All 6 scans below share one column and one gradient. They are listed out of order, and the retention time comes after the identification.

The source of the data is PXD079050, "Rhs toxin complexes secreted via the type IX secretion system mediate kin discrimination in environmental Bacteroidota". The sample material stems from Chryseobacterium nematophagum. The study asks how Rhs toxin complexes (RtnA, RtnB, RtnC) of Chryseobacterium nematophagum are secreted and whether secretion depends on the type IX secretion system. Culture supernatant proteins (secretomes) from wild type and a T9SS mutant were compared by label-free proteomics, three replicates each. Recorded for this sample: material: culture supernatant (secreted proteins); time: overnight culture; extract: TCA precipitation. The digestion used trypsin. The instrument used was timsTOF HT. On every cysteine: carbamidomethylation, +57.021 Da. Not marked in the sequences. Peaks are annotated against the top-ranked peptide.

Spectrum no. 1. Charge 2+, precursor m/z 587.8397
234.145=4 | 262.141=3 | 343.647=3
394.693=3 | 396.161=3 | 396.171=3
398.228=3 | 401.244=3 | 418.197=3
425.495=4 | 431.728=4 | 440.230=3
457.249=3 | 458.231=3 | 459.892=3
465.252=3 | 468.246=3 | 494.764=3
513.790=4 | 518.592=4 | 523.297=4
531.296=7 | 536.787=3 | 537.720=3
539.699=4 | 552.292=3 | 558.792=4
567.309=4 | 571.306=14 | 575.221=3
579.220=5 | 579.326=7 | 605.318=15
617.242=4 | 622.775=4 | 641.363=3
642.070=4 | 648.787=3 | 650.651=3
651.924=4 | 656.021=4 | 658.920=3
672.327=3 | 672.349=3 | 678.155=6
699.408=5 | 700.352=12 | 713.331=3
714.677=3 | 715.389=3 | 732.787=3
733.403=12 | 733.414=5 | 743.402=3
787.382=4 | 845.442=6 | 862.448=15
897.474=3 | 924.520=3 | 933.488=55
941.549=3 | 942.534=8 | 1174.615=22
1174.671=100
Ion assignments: {"1174.671": "precursor", "933.488": "y8", "862.448": "y7", "605.318": "y5", "531.296": "y9^2", "579.326": "precursor-17^2", "845.442": "y7-17", "699.408": "b6", "733.414": "y6", "431.728": "y7^2", "234.145": "y2", "398.228": "b7-17^2", "941.549": "b8", "924.520": "b8-17", "715.389": "y6-18"}
Ranked matches:
  LKAEKELESK	99%
Elution time: 17.4 minutes

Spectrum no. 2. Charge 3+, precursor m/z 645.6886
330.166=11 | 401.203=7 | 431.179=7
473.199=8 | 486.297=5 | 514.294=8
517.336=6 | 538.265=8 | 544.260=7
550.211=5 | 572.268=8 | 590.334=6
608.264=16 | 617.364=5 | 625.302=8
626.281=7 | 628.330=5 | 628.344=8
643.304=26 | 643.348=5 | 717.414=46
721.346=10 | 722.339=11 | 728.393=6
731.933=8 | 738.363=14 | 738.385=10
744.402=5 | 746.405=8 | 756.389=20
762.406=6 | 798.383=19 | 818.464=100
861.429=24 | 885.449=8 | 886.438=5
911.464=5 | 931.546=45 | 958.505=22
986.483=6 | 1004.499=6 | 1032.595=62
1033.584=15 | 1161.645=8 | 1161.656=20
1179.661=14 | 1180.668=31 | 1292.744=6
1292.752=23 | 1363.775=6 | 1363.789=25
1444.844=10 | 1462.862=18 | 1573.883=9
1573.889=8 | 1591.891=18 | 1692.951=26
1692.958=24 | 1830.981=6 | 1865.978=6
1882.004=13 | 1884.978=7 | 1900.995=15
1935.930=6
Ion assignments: {"818.464": "y7", "1032.595": "y9", "717.414": "y6", "931.546": "y8", "1692.951": "y15", "643.304": "b6", "1363.789": "y12", "1161.656": "y10-18", "756.389": "b7", "1462.862": "y13", "1591.891": "y14", "1179.661": "y10", "330.166": "internal-TEV", "738.385": "b7-18", "1444.844": "y13-18", "1573.883": "y14-18", "885.449": "b8-18", "731.933": "y13^2", "572.268": "b5", "473.199": "b4", "626.281": "b6-17", "401.203": "internal-TEVA", "431.179": "internal-TAEE", "517.336": "y4", "728.393": "a7", "1004.499": "b9", "986.483": "b9-18", "1292.744": "y11", "590.334": "y10^2", "886.438": "b8-17"}
Ranked matches:
  NQTEVALFTLTAEEIKK	99%
Elution time: 47.9 minutes

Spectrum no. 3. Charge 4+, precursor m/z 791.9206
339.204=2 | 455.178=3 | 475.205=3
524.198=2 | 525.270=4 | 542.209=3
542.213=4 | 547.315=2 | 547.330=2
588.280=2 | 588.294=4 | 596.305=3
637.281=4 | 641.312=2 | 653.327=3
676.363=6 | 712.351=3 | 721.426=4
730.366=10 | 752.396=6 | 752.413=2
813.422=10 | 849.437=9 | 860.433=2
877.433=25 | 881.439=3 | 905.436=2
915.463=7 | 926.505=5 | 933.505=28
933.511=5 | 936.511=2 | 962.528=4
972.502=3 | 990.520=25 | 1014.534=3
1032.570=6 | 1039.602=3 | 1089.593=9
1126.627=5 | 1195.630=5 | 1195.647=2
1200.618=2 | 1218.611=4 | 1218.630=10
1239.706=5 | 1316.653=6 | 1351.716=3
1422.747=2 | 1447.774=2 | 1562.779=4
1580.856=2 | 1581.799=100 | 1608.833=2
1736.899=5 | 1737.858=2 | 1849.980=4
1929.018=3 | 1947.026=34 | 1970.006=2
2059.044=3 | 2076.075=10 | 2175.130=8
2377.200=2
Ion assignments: {"1947.026": "y18", "933.505": "y8", "990.520": "b9", "877.433": "b8", "1218.630": "b11", "730.366": "b7", "2076.075": "y19", "1089.593": "b10", "849.437": "a8", "2175.130": "y20", "676.363": "y12^2", "1032.570": "y9", "1736.899": "y16", "1195.630": "y10", "525.270": "internal-PIQGE", "1849.980": "y17", "721.426": "y6", "588.294": "b5", "962.528": "a9", "972.502": "b9-18", "1351.716": "y12", "2059.044": "y19-17", "596.305": "internal-PIQGEA", "475.205": "b4", "712.351": "b7-18", "1929.018": "y18-18", "1608.833": "y15", "860.433": "y16-17^2", "1200.618": "b11-18", "1970.006": "b19", "1422.747": "y13", "641.312": "b6-18", "339.204": "internal-PIQ"}
Ranked matches:
  EAHHIAAFLVEPIQGEAGVYVPDEGFLKK	99%
Elution time: 50.5 minutes

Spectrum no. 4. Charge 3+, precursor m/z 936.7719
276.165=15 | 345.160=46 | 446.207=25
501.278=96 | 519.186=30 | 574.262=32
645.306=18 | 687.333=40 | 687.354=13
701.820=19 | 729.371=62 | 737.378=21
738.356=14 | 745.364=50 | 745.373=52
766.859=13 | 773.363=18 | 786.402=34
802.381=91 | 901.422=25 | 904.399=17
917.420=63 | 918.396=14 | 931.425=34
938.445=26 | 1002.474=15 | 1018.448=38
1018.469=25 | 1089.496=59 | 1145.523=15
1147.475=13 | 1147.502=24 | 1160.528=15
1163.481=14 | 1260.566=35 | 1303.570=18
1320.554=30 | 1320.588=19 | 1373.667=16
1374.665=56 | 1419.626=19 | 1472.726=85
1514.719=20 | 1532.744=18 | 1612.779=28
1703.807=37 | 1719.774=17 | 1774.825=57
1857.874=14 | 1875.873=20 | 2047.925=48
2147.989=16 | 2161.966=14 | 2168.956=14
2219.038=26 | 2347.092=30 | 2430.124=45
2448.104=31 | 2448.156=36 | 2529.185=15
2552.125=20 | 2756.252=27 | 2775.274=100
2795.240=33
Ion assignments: {"501.278": "y4", "802.381": "y7", "917.420": "y8", "1089.496": "y10", "745.364": "y6", "345.160": "b3", "574.262": "b6", "1320.554": "y12", "446.207": "b4", "1018.469": "y9", "1514.719": "y14-18", "701.820": "y13-17^2", "1419.626": "y13", "773.363": "b8", "1532.744": "y14", "645.306": "b7", "1719.774": "b17", "1160.528": "y11", "276.165": "y2", "1163.481": "b12", "766.859": "y14^2"}
Ranked matches:
  NMVTGAAQM(ox)DGAILVCAATDGPM(ox)PQTR	99%
Elution time: 3.5 minutes

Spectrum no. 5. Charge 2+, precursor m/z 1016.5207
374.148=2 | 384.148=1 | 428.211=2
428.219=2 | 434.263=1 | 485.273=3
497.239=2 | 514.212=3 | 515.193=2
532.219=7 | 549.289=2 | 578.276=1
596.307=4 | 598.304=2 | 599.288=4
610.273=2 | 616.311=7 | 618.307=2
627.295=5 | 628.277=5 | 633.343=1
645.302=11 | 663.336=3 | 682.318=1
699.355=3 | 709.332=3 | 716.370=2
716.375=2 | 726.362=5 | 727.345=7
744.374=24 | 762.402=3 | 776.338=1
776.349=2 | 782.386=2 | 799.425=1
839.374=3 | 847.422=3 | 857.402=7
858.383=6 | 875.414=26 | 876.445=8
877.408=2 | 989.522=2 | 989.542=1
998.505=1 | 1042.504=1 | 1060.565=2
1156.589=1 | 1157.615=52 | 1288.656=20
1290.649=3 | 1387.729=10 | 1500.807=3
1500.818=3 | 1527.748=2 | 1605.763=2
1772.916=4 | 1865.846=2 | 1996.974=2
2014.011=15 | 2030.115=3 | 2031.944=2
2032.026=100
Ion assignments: {"2032.026": "precursor", "1157.615": "y11", "875.414": "b8", "744.374": "b7", "1288.656": "y12", "645.302": "b6", "1387.729": "y13", "876.445": "y8", "727.345": "b7-17", "532.219": "b5", "857.402": "b8-18", "858.383": "b8-17", "628.277": "b6-17", "627.295": "b6-18", "726.362": "b7-18", "1772.916": "y17", "663.336": "y6", "847.422": "a8", "514.212": "b5-18", "762.402": "y7", "1500.807": "y14", "1060.565": "y10", "716.375": "a7", "515.193": "b5-17", "549.289": "y5", "374.148": "b3", "989.522": "y9", "1156.589": "b11", "434.263": "y4"}
Ranked matches:
  MQNGTLVMPAINVNDSVTK	98%
Elution time: 45.2 minutes

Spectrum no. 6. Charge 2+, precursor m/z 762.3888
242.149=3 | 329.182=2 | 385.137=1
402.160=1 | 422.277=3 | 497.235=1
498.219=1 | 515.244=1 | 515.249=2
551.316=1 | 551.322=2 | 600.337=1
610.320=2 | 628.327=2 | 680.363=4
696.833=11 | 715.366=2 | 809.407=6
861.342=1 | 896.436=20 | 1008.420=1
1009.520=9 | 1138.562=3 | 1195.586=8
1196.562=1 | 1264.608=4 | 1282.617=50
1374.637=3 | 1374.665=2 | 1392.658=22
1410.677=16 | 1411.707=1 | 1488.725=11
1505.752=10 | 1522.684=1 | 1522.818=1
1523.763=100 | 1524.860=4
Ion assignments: {"1523.763": "precursor", "1282.617": "y11", "1392.658": "y12-18", "896.436": "y7", "1410.677": "y12", "696.833": "y12-18^2", "1009.520": "y8", "1195.586": "y10", "809.407": "y6", "680.363": "y5", "1264.608": "y11-18", "422.277": "y3", "242.149": "b2", "1138.562": "y9", "628.327": "b6", "329.182": "b3", "610.320": "b6-18", "715.366": "b7", "497.235": "b5-18", "551.316": "y4", "498.219": "b5-17", "515.244": "b5", "402.160": "internal-QSGE", "600.337": "a6"}
Ranked matches:
  IQSGEISEEEFKK	99%
Elution time: 25.5 minutes